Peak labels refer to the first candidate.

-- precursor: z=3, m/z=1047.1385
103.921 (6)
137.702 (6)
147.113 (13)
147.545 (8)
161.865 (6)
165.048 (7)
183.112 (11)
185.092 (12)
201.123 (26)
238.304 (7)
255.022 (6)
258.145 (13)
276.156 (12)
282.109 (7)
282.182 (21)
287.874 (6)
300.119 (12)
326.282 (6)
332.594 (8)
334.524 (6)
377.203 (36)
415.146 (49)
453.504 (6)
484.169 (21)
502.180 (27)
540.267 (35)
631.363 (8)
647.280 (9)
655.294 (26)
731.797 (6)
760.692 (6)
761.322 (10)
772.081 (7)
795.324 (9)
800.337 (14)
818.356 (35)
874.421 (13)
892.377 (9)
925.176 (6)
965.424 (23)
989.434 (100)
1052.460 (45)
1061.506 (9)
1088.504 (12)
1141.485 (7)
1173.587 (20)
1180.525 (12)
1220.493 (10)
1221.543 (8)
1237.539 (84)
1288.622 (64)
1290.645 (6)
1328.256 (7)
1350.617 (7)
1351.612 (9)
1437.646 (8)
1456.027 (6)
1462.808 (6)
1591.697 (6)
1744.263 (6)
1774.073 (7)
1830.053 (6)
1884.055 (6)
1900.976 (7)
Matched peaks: 147.113 -> y1 +K; 276.156 -> y2 +E; 377.203 -> y3 +T; 540.267 -> y4 +Y; 655.294 -> y5 +D; 818.356 -> y6 +Y; 965.424 -> y7 +F; 1052.460 -> y8 +S; 1180.525 -> y9 +Q; 1237.539 -> y10 +G; 1350.617 -> y11 +L; 1437.646 -> y12 +S; 201.123 -> b2 +LS; 631.363 -> b6; 1173.587 -> b11; 1288.622 -> b12 +D; 258.145 -> y2-H2O; 800.337 -> y6-H2O; 183.112 -> b2-H2O; 282.182 -> b3-H2O; 185.092 -> int PS; 282.109 -> int DPS-H2O; 300.119 -> int DPS; 415.146 -> int DPSD; 502.180 -> int PSDDS; 647.280 -> int PPHEAD; 1351.612 -> y11 13C
ID: LSVPPHEADNLDPSDDSLGQSFYDYTEK
Estimated confidence: 99%
PTMs: none; Monoisotopic mass: 3138.3942 Da; Matched intensity: 63%; From protein: Sorting nexin-27 (SNX27, Q96L92); Residues: 133-160; Taxon: Homo sapiens; Neutral mass: 3138.394 Da; Order not shown by the fragments: L1-S2, V3-H6, E7-L11, P13-D16

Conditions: Species: Homo sapiens. Sample conditions: clinical group: histologically normal; time: adult; material: monocytes; extract: basic reversed-phase peptide fractionation; method: basic reversed-phase fractionation, LTQ Orbitrap Velos; fraction: 16. Fragmentation was done with HCD.